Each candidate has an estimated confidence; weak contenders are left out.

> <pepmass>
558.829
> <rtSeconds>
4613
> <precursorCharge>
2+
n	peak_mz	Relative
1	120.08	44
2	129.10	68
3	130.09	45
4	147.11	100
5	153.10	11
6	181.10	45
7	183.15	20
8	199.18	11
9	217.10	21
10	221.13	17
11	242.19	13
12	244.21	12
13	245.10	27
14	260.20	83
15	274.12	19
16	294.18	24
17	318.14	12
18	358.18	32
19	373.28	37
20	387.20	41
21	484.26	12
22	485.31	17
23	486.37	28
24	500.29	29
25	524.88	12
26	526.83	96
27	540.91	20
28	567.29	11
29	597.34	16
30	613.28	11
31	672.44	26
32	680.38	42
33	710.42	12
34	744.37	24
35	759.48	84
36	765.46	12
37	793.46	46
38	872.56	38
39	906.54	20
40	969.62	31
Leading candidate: M[+15.9949]PLSWIILK
ID confidence: almost certain, 99%
PTMs: oxidation on M1; Elemental formula: C54H89N11O12S; Calculated mass: 1115.6413 Da; Explained intensity: 87%; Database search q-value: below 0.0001; From protein: MIB/HERC2 domain-containing protein (EHI_181140, C4M602); Position in protein: 72-80; Stretches of unproven order: none
Annotated peaks: 129.10 (y1-H2O+); 130.09 (y1-NH3+); 147.11 (y1+); 181.10 (b2-CH4SO+); 217.10 (a2+); 242.19 (y2-H2O+); 245.10 (b2+); 260.20 (y2+); 274.12 (SW internal); 294.18 (b3-CH4SO+); 358.18 (b3+); 373.28 (y3+); 387.20 (LSW internal); 484.26 (PLSW internal); 485.31 (y8++); 486.37 (y4+); 500.29 (LSWI internal); 526.83 (p-CH4SO++); 567.29 (b5-CH4SO+); 597.34 (PLSWI internal); 613.28 (b5-H2O+); 672.44 (y5+); 680.38 (b6-CH4SO+); 710.42 (PLSWII internal); 744.37 (b6+); 759.48 (y6+); 793.46 (b7-CH4SO+); 872.56 (y7+); 906.54 (b8-CH4SO+); 969.62 (y8+)

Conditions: Sample organism: Entamoeba histolytica HM-1:IMSS. Experimental condition: strain: HM-1:IMSS; material: trophozoites; genotype: HA-EhRacM overexpression; treatment: DSP crosslinking; medium: BIS medium; extract: anti-HA co-immunoprecipitation eluate. The proteins were cleaved with trypsin. Note that the instrument was Orbitrap Fusion Lumos.